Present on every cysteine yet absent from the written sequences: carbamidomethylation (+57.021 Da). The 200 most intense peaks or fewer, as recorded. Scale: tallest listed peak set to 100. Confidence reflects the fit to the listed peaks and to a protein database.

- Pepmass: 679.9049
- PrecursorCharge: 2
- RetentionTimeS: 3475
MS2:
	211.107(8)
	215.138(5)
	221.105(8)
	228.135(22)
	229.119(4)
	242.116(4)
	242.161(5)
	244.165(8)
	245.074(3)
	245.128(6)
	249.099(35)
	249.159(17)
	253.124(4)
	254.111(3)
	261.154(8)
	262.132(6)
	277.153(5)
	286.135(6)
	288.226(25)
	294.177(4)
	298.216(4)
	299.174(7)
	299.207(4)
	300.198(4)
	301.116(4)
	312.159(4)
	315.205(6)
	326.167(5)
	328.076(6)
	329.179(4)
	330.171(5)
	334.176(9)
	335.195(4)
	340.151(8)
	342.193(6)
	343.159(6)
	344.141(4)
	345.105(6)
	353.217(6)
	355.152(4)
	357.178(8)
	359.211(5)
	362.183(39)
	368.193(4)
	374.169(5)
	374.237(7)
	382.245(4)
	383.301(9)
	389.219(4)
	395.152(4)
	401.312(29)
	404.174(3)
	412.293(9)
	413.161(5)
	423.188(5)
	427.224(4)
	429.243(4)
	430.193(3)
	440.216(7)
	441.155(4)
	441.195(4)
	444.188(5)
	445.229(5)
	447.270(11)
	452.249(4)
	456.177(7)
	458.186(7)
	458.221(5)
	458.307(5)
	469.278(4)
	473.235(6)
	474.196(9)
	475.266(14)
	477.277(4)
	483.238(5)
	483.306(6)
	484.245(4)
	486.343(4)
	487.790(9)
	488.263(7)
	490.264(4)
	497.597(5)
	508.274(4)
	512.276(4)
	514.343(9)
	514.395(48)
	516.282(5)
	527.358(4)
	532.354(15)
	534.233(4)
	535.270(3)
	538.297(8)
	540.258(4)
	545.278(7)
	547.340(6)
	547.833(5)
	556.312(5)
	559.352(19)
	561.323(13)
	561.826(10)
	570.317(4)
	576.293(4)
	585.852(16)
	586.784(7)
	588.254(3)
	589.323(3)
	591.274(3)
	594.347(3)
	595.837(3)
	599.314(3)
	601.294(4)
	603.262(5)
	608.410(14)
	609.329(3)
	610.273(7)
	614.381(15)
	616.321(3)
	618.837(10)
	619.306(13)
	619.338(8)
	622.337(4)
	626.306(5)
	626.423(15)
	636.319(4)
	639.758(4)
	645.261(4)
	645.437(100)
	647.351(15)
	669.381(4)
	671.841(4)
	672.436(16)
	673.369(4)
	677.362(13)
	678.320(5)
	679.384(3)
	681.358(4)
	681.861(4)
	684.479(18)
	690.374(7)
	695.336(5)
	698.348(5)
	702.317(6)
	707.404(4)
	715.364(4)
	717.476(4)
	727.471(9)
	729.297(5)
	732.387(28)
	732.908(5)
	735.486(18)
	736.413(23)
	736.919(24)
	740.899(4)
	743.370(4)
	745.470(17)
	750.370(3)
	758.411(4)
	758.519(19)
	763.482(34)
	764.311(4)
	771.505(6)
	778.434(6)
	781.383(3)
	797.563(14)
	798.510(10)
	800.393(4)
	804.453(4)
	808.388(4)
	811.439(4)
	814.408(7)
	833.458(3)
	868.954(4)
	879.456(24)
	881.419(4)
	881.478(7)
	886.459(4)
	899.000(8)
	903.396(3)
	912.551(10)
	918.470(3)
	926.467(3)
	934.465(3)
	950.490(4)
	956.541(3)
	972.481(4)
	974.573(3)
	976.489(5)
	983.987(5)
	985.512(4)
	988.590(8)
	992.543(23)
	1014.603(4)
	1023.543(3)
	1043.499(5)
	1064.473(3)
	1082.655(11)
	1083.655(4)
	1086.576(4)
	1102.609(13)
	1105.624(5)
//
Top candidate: YLGLNALSIVAPK [high]
Modifications: none
Elemental formula: C64H107N15O17
Error: -1.2 ppm
Intensity explained: 7%
Bonds covered: 9 of 12
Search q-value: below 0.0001
Neutral mass: 1357.795 Da
Fragment assignments:
| m/z | ion |
|---|---|
| 249.159 | a2 |
| 614.381 | y6 |
| 1082.655 | y11 |
| 912.551 | y9 |
| 798.510 | y8 |
| 727.471 | y7 |
| 334.176 | b3 |
| 244.165 | y2 |
| 315.205 | y3 |
| 277.153 | b2 |
| 527.358 | y5 |
| 1083.655 | y11 M+1 |

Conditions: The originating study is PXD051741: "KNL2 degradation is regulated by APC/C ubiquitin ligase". The sample under study is from Arabidopsis thaliana. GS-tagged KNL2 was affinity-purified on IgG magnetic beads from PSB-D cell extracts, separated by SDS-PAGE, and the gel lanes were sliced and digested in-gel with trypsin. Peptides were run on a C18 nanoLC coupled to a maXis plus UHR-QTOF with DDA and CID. Recorded for this sample: extract: IgG bead affinity purification, in-gel tryptic digest. Protease used: trypsin. Data acquired on maXis.